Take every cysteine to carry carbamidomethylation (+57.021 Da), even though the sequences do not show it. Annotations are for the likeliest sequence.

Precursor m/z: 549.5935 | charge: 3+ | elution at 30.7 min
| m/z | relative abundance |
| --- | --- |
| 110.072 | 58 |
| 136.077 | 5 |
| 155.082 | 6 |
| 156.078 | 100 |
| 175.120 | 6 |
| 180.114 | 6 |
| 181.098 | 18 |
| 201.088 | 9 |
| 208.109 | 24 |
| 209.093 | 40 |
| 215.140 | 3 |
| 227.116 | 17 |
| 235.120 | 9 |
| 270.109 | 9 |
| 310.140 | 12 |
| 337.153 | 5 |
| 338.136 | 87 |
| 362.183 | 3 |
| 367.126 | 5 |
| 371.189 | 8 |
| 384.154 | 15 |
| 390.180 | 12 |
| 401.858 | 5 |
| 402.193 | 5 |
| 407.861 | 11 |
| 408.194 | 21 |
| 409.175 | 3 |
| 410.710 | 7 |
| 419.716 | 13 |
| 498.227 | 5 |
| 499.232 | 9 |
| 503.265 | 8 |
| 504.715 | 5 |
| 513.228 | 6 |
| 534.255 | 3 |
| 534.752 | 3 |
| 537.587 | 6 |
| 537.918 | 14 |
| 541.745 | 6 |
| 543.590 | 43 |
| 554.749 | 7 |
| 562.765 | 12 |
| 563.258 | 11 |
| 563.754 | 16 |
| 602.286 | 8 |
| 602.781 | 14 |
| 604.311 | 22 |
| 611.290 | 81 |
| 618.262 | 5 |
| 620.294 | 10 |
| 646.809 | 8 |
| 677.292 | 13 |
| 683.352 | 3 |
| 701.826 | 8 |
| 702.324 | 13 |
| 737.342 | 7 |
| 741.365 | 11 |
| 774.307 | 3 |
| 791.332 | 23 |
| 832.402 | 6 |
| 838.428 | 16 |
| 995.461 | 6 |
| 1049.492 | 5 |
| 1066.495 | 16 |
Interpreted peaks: 156.078 (y1 +H), 227.116 (y2 +A), 390.180 (y3 +Y), 503.265 (y4 +L), 604.311 (y5 +T), 741.365 (y6 +H), 371.189 (y6++), 838.428 (y7 +P), 419.716 (y7++), 534.255 (y9++ +DN), 562.765 (y10++ +G), 611.290 (y11++ +P), 646.809 (y12++ +A), 362.183 (y6-H2O++), 410.710 (y7-H2O++), 1049.492 (y9-H2O), 602.286 (y11-H2O++), 602.781 (y11-NH3++), 208.109 (b2-H2O), 209.093 (b2-NH3), 337.153 (b3-H2O), 338.136 (b3-NH3), 408.194 (b4-H2O), 409.175 (b4-NH3), 563.258 (b6-NH3), 677.292 (b7-H2O), 791.332 (b8-H2O), 513.228 (b10-H2O++), 563.754 (b11-H2O++), 620.294 (b12-H2O++), 701.826 (b13-H2O++), 702.324 (b13-NH3++), 737.342 (b14-H2O++), 543.590 (precursor-H2O+++), 155.082 (int(PG)), 201.088 (int(EA)), 215.140 (int(TL)), 235.120 (int(PH)), 270.109 (int(PGD)), 384.154 (int(PGDN)), 683.352 (int(PHTLYA)), 110.072 (Imm-H), 136.077 (Imm-Y), 534.752 (y9++ M+1)
Suggested sequence: QPEAPGDNPHTLYAH (99%)
Modifications: none
Chemical formula: C72H103N21O24
Theoretical neutral mass: 1645.7485 Da
Mass error: +6.2 ppm
Explained intensity: 83%
Protein match: FHF complex subunit HOOK-interacting protein 2B (FHIP2B, Q86V87)
Position in protein: 422-436
Observed mass: 1645.759 Da
Order not fixed by the main ion series: Q1-E3, D7-N8

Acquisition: Organism: Homo sapiens. The technique used to fragment the peptides was HCD.